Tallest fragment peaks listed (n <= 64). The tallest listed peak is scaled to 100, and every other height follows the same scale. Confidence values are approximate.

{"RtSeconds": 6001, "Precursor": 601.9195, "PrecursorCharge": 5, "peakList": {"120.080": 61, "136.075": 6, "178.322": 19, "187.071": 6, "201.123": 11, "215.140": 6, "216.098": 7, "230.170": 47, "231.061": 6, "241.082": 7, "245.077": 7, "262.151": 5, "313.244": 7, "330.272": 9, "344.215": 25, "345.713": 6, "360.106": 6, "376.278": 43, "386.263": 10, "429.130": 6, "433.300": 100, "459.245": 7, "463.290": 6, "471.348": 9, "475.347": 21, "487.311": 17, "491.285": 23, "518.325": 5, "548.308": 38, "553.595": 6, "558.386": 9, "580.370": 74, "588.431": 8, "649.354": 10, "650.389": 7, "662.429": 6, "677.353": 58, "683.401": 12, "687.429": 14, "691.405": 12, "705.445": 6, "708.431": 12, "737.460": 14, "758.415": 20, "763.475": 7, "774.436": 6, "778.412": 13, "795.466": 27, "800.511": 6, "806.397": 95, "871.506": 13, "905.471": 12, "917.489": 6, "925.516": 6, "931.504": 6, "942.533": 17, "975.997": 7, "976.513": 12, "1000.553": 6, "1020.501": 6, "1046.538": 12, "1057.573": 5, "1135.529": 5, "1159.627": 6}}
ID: (+229.16)-NFGEEVDDESLK(+229.16)ELFSQFGK(+229.16)
Probability correct: 0.99
Molecular formula: C127[13C]12H212N27[15N]3O43; Calculated mass: 3004.5638 Da; Precursor error: -0.9 ppm; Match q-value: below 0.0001; From protein: Polyadenylate-binding protein 4 (PABPC4, Q13310); Protein positions: 197-216; Order not fixed by the main ion series: E9-E13
Fragment assignments: y2 433.300, b5 806.397, y3 580.370, imm(F) 120.080, b4 677.353, intact tag 230.170, y1 376.278, b3 548.308, y5 795.466, b1 344.215, b2 491.285, internal K(+229.16)E 487.311, y6 942.533, internal ESLK(+229.16) 687.429, y4-NH3 691.405, y4 708.431, b6 905.471, internal SL 201.123, a4 649.354, internal SLK(+229.16) 558.386, b13²⁺ 975.997, internal DE 245.077, internal SQ 216.098, a2 463.290, internal DDE 360.106, b7 1020.501, y6-NH3 925.516, internal DD 231.061, b8 1135.529

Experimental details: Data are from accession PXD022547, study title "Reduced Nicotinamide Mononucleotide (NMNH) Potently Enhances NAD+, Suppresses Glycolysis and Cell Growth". Sampled organism(s): Homo sapiens. Experimental condition: material: cultured cells. Digestion: trypsin. Acquisition: HCD on Orbitrap Fusion Lumos.